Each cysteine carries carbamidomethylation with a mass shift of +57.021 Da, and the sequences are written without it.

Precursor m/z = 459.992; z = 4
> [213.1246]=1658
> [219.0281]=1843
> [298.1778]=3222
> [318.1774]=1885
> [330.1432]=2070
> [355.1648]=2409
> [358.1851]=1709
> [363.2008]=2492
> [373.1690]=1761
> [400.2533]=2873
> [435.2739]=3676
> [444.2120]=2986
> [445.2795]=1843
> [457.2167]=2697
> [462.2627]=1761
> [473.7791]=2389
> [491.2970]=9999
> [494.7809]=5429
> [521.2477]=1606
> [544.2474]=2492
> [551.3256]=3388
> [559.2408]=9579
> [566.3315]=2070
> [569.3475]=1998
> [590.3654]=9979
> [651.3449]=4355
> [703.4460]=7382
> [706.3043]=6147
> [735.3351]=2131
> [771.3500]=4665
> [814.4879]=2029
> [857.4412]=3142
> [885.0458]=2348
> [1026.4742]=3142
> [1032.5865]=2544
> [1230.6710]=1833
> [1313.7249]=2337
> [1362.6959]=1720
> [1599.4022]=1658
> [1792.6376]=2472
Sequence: KEDADFVSNQIVTSRK (99%)
Modifications: none | Explained intensity: 43% | Bond coverage: 7 of 15 | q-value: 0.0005 | Taxon: Saccharomyces cerevisiae | Measured neutral mass: 1835.939 Da | Order taken from the database: K1-A4, S8-Q10, T13-K16
What each peak is:
* 491.2970 = y4
* 590.3654 = y5
* 559.2408 = b5
* 703.4460 = y6
* 706.3043 = b6
* 444.2120 = b4
* 1032.5865 = y9
* 355.1648 = b3-H2O
* 330.1432 = SNQ internal
* 566.3315 = y10 2+
* 814.4879 = y7-NH3

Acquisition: Species: Saccharomyces cerevisiae. Conditions of this sample: material: mitochondria. For digestion, trypsin was used. The data come from impact II. Fragment m/z values are singly charged equivalents where a charge could be assigned, and as recorded otherwise.